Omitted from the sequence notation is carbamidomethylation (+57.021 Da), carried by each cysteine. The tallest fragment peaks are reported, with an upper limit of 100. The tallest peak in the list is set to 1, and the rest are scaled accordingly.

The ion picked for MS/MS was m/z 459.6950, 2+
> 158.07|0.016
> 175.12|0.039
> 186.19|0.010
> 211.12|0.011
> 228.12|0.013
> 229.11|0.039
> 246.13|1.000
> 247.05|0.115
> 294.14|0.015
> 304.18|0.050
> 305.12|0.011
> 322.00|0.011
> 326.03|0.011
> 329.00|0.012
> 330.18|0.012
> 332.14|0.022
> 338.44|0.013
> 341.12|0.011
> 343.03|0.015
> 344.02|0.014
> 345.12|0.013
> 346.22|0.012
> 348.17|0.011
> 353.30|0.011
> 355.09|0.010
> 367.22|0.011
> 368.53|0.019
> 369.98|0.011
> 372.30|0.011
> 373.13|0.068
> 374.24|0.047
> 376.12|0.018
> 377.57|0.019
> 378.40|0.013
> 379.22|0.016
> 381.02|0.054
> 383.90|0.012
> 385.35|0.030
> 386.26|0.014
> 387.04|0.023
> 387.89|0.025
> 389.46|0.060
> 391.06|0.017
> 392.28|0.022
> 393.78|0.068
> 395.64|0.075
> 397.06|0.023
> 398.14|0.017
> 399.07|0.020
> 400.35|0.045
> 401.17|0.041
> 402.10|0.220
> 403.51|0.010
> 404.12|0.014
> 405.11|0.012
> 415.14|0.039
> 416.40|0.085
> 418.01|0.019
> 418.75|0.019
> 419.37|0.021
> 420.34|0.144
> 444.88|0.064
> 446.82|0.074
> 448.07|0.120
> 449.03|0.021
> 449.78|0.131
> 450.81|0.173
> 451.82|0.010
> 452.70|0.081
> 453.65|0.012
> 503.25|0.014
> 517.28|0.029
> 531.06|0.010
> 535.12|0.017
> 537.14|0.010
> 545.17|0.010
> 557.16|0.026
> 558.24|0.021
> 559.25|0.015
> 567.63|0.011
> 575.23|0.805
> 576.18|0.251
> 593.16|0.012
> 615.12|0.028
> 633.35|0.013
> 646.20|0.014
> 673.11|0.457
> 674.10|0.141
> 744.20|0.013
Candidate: RFS[Phospho]SDAR, probability 0.70 / RFSS[Phospho]DAR, probability 0.30
Taxon: Mus musculus
Precursor neutral mass: 917.375 Da
Marked peaks (first sequence):
175.12 → y1
229.11 → y2-NH3
246.13 → y2
304.18 → b2
373.13 → b3-H3PO4
448.07 → y4
449.03 → y4 isotope
450.81 → p-H2O++
517.28 → y5-H3PO4
575.23 → b5-H3PO4
576.18 → b5-H3PO4 isotope
615.12 → y5
673.11 → b5
674.10 → b5 isotope

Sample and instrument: The biological material was derived from Mus musculus. The sample: strain: JAWS II; extract: TiO2 phosphopeptide enrichment. Spectra were acquired on LTQ Orbitrap Elite. Fragment masses are of low resolution, good to about 0.5 m/z.